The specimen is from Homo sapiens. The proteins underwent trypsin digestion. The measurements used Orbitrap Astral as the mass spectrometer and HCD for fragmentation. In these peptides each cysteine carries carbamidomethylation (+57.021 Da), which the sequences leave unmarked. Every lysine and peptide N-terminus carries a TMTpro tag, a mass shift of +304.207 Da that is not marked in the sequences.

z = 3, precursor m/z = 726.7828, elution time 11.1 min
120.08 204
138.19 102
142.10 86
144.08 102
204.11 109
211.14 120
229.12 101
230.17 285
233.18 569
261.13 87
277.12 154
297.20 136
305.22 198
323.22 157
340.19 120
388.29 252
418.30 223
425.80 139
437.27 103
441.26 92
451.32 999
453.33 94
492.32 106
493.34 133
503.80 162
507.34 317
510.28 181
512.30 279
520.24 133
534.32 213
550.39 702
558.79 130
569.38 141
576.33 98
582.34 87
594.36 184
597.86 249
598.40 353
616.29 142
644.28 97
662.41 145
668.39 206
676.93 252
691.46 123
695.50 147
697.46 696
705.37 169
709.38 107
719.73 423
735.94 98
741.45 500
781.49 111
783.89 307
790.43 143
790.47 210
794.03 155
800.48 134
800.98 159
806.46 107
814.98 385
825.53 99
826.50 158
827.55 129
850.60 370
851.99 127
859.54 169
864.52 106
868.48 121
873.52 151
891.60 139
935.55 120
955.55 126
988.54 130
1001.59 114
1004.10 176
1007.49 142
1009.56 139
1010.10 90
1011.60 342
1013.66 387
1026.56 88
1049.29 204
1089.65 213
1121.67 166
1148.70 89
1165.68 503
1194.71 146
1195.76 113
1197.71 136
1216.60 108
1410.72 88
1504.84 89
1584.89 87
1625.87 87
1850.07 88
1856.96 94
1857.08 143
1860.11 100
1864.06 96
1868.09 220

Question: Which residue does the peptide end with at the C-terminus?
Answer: Lysine, written K.

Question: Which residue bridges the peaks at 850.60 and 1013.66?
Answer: Measured gap 163.06 versus residue mass 163.06: a match to tyrosine (Y).

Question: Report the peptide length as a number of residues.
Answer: Its length is 10 residues.

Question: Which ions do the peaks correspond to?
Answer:
451.32 → y1 +K
550.39 → y2 +V
697.46 → y3 +F
826.50 → y4 +E
955.55 → y5 +E
1165.68 → y7 +PL
418.30 → b1 +L
850.60 → b2 +K
425.80 → b2²⁺
1013.66 → b3 +Y
507.34 → b3²⁺
676.93 → b6²⁺ +PLE
741.45 → b7²⁺ +E
814.98 → b8²⁺ +F
864.52 → b9²⁺ +V
806.46 → b8-NH3²⁺
340.19 → internal-PLE
616.29 → internal-PLEEF
120.08 → imm F
305.22 → tag ion

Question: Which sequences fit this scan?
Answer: LKYPLEEFVK
Reliability: 0.99